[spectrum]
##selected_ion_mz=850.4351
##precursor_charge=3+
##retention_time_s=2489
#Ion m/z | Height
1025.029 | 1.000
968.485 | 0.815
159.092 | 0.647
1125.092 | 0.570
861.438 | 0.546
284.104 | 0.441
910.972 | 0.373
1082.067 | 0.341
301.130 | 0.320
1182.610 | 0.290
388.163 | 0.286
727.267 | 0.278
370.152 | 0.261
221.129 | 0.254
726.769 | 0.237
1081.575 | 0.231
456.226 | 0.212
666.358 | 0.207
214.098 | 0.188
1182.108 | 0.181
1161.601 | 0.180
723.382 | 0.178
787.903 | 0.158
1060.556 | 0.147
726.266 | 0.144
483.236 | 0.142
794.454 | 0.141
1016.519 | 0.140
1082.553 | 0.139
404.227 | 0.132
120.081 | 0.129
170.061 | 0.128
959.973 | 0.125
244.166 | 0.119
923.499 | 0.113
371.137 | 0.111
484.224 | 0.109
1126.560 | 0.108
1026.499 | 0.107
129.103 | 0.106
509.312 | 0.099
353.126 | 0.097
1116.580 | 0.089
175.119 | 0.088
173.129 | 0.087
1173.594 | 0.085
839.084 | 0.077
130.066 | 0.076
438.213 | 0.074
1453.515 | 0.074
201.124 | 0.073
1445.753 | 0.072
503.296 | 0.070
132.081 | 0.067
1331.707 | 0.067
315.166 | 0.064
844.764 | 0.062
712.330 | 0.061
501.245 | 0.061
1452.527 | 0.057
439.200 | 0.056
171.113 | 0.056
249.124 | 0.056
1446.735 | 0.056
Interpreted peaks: 175.119 [y1 +R] | 404.227 [y3 +TQ] | 503.296 [y4 +V] | 666.358 [y5 +Y] | 794.454 [y6 +K] | 923.499 [y7 +E] | 1060.556 [y8 +H] | 1161.601 [y9 +T] | 1331.707 [y11 +GL] | 1445.753 [y12 +N] | 723.382 [y12 2+] | 787.903 [y13 2+ +E] | 861.438 [y14 2+ +F] | 910.972 [y15 2+ +V] | 968.485 [y16 2+ +D] | 1025.029 [y17 2+ +I] | 1081.575 [y18 2+ +I] | 1125.092 [y19 2+ +S] | 1182.108 [y20 2+ +N] | 301.130 [b2 +WN] | 388.163 [b3 +S] | 501.245 [b4 +I] | 959.973 [y16-NH3 2+] | 1016.519 [y17-NH3 2+] | 1116.580 [y19-NH3 2+] | 1173.594 [y20-NH3 2+] | 284.104 [b2-NH3] | 370.152 [b3-H2O] | 371.137 [b3-NH3] | 483.236 [b4-H2O] | 484.224 [b4-NH3] | 712.330 [b6-NH3] | 844.764 [p-NH3 3+] | 171.113 [internal GL] | 173.129 [internal SI-CO] | 201.124 [internal SI] | 315.166 [internal NSI] | 120.081 [Imm-F] | 159.092 [Imm-W] | 1182.610 [y20 2+ M+1]
Candidate sequences:
- WNSIIDVFENGLTHEKYVTQR, probability 0.99
Formula: C115H173N31O35
Monoisotopic mass: 2548.2710 Da
Precursor mass error: +4.9 ppm
Matched intensity: 74%
Bonds covered: 18 of 20
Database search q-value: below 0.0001
From protein: Ferritin (MMP1159, Q6LY34)
Observed mass: 2548.283 Da
Residues the ladder does not order: G11-L12, T19-Q20

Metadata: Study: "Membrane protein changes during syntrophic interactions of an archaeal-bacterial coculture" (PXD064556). Species listed for the study: Nitratidesulfovibrio vulgaris str. Hildenborough and Methanococcus maripaludis S2. The sample: treatment: monoculture; material: whole cells; medium: CCMA medium, anaerobic, 37 °C; time: stationary phase. Proteins were cut into peptides with trypsin. Spectra from Orbitrap Exploris 480, fragmentation method HCD.